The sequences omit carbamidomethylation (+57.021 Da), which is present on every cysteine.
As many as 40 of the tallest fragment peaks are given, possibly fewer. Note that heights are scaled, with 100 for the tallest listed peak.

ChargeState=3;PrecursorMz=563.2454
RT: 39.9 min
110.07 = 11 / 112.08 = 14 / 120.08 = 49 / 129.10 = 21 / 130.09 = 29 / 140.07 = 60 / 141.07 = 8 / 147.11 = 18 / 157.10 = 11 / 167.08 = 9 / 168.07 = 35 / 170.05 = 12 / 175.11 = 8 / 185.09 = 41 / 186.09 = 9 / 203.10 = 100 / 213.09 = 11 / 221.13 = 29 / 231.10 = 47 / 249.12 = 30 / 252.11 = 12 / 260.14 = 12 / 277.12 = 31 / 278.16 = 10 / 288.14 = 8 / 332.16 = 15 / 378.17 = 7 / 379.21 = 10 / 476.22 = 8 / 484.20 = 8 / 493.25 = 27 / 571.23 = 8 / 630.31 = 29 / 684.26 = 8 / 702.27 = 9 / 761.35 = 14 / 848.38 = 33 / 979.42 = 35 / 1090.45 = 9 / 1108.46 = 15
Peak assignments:
* 147.11 = y1 +K
* 278.16 = y2 +M
* 379.21 = y3 +T
* 493.25 = y4 +N
* 630.31 = y5 +H
* 761.35 = y6 +M
* 848.38 = y7 +S
* 979.42 = y8 +M
* 1108.46 = y9 +E
* 231.10 = b2 +TE
* 129.10 = y1-H2O
* 130.09 = y1-NH3
* 476.22 = y4-NH3
* 1090.45 = y9-H2O
* 213.09 = b2-H2O
* 203.10 = a2
* 221.13 = internal TF-CO
* 249.12 = internal TF
* 252.11 = internal HN
* 277.12 = internal FE
* 378.17 = internal TFE
* 484.20 = internal MHNT
* 110.07 = imm(H)
* 120.08 = imm(F)
Putative IDs:
* TETTFEMSMHNTMK: almost certain
Mods: none | Elemental formula: C69H110N18O25S3 | Monoisotopic mass: 1686.7052 Da | Protein match: E3 ubiquitin-protein ligase MYCBP2 (MYCBP2, O75592) | Neutral mass: 1686.714 Da | Residues whose order the peaks leave open: T1-E2, T3-F5

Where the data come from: Taxonomy: Homo sapiens. Proteins were digested with trypsin. Precursor fragmentation: HCD.